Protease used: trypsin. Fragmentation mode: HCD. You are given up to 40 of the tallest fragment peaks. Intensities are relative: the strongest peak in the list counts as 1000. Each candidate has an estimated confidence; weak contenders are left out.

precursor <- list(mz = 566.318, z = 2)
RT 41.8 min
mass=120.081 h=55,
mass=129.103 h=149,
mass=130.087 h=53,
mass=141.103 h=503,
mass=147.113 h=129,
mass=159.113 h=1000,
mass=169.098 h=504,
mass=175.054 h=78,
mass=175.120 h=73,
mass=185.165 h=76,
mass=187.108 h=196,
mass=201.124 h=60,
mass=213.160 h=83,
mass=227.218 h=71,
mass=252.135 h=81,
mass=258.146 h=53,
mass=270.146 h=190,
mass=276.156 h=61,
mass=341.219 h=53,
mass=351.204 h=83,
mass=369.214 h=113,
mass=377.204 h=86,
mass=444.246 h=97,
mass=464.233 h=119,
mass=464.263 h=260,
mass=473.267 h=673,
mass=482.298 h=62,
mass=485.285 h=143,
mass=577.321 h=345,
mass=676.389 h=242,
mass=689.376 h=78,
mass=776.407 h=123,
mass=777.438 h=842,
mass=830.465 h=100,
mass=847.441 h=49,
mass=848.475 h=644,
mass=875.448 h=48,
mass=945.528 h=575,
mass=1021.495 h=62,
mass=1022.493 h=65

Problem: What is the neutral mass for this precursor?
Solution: Result 1130.621 Da; calc: (m/z − 1.00728) × 2.

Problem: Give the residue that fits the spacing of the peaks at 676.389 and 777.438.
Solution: Gap: 101.049 | Match: threonine (T) | Residue mass: 101.048

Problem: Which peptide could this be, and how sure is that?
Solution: SVPATVLSTEK
How sure: near certain, 99%
Alternatives: none close

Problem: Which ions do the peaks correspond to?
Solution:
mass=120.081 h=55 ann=none,
mass=129.103 h=149 ann=y1-18,
mass=130.087 h=53 ann=y1-17,
mass=141.103 h=503 ann=none,
mass=147.113 h=129 ann=y1,
mass=159.113 h=1000 ann=a2,
mass=169.098 h=504 ann=b2-18,
mass=175.054 h=78 ann=none,
mass=175.120 h=73 ann=none,
mass=185.165 h=76 ann=internal VL-28,
mass=187.108 h=196 ann=b2,
mass=201.124 h=60 ann=internal TV,
mass=213.160 h=83 ann=internal VL,
mass=227.218 h=71 ann=none,
mass=252.135 h=81 ann=internal PAT-18,
mass=258.146 h=53 ann=y2-18,
mass=270.146 h=190 ann=internal PAT,
mass=276.156 h=61 ann=y2,
mass=341.219 h=53 ann=none,
mass=351.204 h=83 ann=none,
mass=369.214 h=113 ann=internal VPAT,
mass=377.204 h=86 ann=y3,
mass=444.246 h=97 ann=none,
mass=464.233 h=119 ann=y4,
mass=464.263 h=260 ann=y9-18(2+),
mass=473.267 h=673 ann=y9(2+),
mass=482.298 h=62 ann=internal PATVL,
mass=485.285 h=143 ann=none,
mass=577.321 h=345 ann=y5,
mass=676.389 h=242 ann=y6,
mass=689.376 h=78 ann=none,
mass=776.407 h=123 ann=none,
mass=777.438 h=842 ann=y7,
mass=830.465 h=100 ann=y8-18,
mass=847.441 h=49 ann=none,
mass=848.475 h=644 ann=y8,
mass=875.448 h=48 ann=none,
mass=945.528 h=575 ann=y9,
mass=1021.495 h=62 ann=none,
mass=1022.493 h=65 ann=none

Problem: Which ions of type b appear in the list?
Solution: b2.

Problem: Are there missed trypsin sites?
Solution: Missed cleavages: none.

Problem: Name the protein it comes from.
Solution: Uncharacterized protein (LOC141380020, A0AC58ID55), residues 54 to 64.